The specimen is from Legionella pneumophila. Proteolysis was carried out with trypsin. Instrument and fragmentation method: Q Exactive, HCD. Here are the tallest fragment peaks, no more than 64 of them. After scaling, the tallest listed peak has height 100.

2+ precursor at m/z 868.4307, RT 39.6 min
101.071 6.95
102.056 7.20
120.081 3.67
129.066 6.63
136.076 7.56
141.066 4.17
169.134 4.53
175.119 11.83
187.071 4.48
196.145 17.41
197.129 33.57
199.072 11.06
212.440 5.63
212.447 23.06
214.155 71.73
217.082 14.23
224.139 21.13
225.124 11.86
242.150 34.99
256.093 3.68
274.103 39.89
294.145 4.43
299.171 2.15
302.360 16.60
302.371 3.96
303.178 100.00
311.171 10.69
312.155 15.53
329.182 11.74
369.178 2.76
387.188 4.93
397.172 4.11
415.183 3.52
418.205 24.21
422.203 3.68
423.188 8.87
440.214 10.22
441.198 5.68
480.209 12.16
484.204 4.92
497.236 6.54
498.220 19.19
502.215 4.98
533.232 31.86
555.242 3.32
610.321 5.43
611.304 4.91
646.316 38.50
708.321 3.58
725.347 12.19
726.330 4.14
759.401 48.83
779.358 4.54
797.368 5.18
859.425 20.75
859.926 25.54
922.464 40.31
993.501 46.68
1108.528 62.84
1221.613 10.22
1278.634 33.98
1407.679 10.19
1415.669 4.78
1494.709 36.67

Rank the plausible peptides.
* QLSEGLDAYLLDDQR - 99%

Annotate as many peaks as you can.
101.071 is a1; 102.056 is imm E; 136.076 is imm Y; 175.119 is y1; 187.071 is int. EG; 199.072 is int. SE-H2O; 214.155 is a2; 217.082 is int. SE; 224.139 is b2-H2O; 225.124 is b2-NH3; 242.150 is b2; 256.093 is int. SEG-H2O; 274.103 is int. SEG; 303.178 is y2; 311.171 is b3-H2O; 312.155 is b3-NH3; 329.182 is b3; 387.188 is int. LSEG; 415.183 is int. EGLD; 418.205 is y3; 440.214 is b4-H2O; 441.198 is b4-NH3; 497.236 is b5-H2O; 498.220 is b5-NH3; 533.232 is y4; 610.321 is b6-H2O; 611.304 is y10^2+; 646.316 is y5; 725.347 is b7-H2O; 726.330 is b7-NH3; 759.401 is y6; 797.368 is b8-NH3; 859.425 is parent-H2O^2+; 859.926 is parent-H2O^2+ isotope; 922.464 is y7; 993.501 is y8; 1108.528 is y9; 1221.613 is y10; 1278.634 is y11; 1407.679 is y12; 1415.669 is b13-H2O; 1494.709 is y13